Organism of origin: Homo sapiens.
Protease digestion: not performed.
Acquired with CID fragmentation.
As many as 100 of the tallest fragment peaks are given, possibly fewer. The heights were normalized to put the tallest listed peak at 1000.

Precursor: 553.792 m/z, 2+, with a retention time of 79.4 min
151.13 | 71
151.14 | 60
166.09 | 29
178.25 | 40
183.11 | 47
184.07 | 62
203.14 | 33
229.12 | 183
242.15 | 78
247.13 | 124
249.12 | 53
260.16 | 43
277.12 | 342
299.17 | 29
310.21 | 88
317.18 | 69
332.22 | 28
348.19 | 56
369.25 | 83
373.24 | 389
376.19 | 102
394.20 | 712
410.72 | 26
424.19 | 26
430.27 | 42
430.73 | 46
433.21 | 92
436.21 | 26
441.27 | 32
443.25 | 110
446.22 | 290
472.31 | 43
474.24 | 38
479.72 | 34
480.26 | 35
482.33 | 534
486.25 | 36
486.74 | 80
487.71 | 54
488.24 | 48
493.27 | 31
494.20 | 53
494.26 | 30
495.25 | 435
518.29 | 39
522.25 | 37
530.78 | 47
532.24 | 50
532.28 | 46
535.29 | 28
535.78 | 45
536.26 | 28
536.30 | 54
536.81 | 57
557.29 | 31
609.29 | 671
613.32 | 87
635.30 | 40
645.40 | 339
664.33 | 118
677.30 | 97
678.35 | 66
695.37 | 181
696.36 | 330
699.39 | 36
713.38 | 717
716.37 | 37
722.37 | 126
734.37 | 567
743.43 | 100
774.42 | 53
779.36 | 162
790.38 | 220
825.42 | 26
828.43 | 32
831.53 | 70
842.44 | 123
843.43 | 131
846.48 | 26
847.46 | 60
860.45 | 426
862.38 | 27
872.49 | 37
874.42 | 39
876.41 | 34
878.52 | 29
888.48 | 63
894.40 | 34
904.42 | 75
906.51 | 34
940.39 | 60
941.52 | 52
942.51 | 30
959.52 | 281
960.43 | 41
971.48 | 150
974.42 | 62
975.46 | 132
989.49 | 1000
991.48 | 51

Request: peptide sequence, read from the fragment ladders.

Precursor m/z 553.792, charge 2+, neutral mass 1105.569 Da.

The y series goes from the C-terminus, and its starting value is water plus a proton (19.018):
y2 247.13: +228.11 = a gap (could be D + L/I, or E + V, or M + P, in either order)
y3 394.20: +147.07 = F
y4 493.27: +99.07 = V
y6 664.33: +171.06 = a gap (could be G + N, in either order)
y7 779.36: +115.03 = D
Last y ion to MH+: 327.22 = residues left unassigned

b series, reading in from the N-terminus, initial value a proton (1.007):
b(n) 443.25: +442.24 = residues left unassigned
b(n) 557.29: +114.04 = N
b(n) 713.38: +156.09 = a gap (could be R, or G + V, in either order)
b(n) 860.45: +147.07 = F
b(n) 989.49: +129.04 = E
Subtract the last b ion from the whole peptide (MH+, less water): 99.08 = V

Joining the ladders at b 557.29 and y 493.27: 57.02 = G

Combined: [327.22 Da]DNGVFEV. These steps give only the mass of each gap.

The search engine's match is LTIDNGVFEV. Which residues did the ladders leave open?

327.22 = LTI (calculated 327.216)
Its calculated mass is 1105.566 Da, and the precursor gives 1105.569.

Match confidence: very high
Peaks accounted for:
ion	m/z
y2-H2O	229.12
y2	247.13
b3-H2O	310.21
y3-H2O	376.19
y3	394.20
GVFE internal	433.21
b4	443.25
y4	493.27
y5-H2O	532.28
b5	557.29
y6	664.33
b7-H2O	695.37
b7-NH3	696.36
b7	713.38
y7	779.36
b8-H2O	842.44
b8-NH3	843.43
b8	860.45
b9-H2O	971.48
b9	989.49